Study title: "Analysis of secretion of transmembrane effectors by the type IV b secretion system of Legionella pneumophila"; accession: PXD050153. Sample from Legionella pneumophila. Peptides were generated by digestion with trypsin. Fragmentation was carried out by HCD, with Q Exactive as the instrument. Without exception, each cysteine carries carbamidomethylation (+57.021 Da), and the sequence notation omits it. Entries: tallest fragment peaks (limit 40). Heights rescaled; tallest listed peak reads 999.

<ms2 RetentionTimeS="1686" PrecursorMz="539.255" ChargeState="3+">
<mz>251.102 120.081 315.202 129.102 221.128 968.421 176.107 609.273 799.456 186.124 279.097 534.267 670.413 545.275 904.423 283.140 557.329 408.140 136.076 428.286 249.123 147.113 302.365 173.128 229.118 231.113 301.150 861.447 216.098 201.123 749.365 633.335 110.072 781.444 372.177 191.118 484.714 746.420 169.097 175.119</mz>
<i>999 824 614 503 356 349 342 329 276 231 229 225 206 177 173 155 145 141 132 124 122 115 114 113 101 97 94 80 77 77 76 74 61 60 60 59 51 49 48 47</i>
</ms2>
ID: FTVN(+0.98)GKPFDPSMM(+15.99)K - 0.35; FTVN(+0.98)GKPFDPSM(+15.99)MK - 0.35
Localization is not certain.
Precursor neutral mass: 1614.743 Da
Peak assignments, assuming the first:
imm F	120.081
y1-H2O	129.102
y1	147.113
a2	221.128
b2-H2O	231.113
b2	249.123
int. N(+0.98)GK	301.150
y8++	484.714
y5-CH4SO	545.275
y5	609.273
y8-CH4SO	904.423
y8	968.421